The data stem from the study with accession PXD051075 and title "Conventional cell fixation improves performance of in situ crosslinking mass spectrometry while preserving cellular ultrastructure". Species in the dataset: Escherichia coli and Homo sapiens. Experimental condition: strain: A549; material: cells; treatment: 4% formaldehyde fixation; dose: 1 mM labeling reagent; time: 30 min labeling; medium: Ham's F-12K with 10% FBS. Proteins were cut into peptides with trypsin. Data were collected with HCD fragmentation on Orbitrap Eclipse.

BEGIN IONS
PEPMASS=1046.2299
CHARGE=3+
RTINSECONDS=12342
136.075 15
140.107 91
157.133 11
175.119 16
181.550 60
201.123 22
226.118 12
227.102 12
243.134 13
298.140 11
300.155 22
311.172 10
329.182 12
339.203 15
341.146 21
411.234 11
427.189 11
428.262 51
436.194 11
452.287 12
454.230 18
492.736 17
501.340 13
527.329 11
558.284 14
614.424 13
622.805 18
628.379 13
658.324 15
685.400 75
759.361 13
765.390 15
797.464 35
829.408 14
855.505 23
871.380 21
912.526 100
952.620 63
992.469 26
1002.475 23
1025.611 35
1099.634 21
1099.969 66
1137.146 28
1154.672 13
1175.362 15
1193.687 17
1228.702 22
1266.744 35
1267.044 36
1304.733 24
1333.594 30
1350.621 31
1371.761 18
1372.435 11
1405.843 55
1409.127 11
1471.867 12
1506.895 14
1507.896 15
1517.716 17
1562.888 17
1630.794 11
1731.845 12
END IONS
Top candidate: DLDELSRYPEDK[Propionyl]ITPENLPQILLQLK
Assignment confidence: tentative, 40%
Competing matches: something else [tentative, 60%]
Observed mass: 3135.668 Da
Matched peaks: Imm-Y at 136.08; a2+ at 201.12; int. LPQ at 339.20; int. PEN at 341.15; int. LPQI at 452.29; int. PENL at 454.23; y4+ at 501.34; y5+ at 614.42; b12++ at 759.36; b7+ at 829.41; y8+ at 952.62; b8+ at 992.47; b11+ at 1333.59; y12+ at 1405.84; y13+ at 1506.90; y13+ iso1 at 1507.90; b12+ at 1517.72; b13+ at 1630.79; b14+ at 1731.85